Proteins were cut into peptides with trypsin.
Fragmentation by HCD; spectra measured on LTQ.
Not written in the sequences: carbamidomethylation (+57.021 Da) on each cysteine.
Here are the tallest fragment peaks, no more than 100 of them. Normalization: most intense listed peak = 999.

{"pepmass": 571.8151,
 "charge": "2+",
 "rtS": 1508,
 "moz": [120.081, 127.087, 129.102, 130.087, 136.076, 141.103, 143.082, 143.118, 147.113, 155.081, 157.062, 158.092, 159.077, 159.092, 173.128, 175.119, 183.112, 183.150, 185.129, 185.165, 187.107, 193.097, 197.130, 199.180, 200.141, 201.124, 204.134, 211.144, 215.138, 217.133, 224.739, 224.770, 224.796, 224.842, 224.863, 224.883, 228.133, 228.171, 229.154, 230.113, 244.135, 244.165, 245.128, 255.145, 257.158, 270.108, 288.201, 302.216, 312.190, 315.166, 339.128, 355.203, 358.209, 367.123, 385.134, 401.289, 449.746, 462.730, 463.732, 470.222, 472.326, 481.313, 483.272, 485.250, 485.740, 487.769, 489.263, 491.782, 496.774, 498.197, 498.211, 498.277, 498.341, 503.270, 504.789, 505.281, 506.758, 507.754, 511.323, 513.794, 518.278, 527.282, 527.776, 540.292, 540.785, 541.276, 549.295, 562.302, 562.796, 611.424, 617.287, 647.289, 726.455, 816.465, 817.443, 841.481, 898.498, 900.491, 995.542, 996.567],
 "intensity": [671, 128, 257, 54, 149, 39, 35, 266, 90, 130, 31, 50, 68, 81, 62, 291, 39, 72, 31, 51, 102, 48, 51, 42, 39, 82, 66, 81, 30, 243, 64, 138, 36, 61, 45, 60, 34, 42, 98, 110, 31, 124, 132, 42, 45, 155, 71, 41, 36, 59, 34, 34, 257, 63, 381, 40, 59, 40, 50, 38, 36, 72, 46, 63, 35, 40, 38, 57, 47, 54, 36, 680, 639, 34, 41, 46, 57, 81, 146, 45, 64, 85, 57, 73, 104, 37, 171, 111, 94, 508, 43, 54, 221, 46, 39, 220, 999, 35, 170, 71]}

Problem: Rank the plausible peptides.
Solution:
1) FPGDDIPIIR (prob. 99%)

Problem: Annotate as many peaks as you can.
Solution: 175.119: y1 +R, 288.201: y2 +I, 401.289: y3 +I, 498.341: y4 +P, 611.424: y5 +I, 726.455: y6 +D, 841.481: y7 +D, 898.498: y8 +G, 449.746: y8^2, 995.542: y9 +P, 498.277: y9^2, 245.128: b2 +FP, 158.092: y1-17, 481.313: y4-17, 217.133: a2, 127.087: internal-PG-28, 155.081: internal-PG, 183.150: internal-IP-28, 211.144: internal-IP, 270.108: internal-PGD, 385.134: internal-PGDD, 120.081: imm F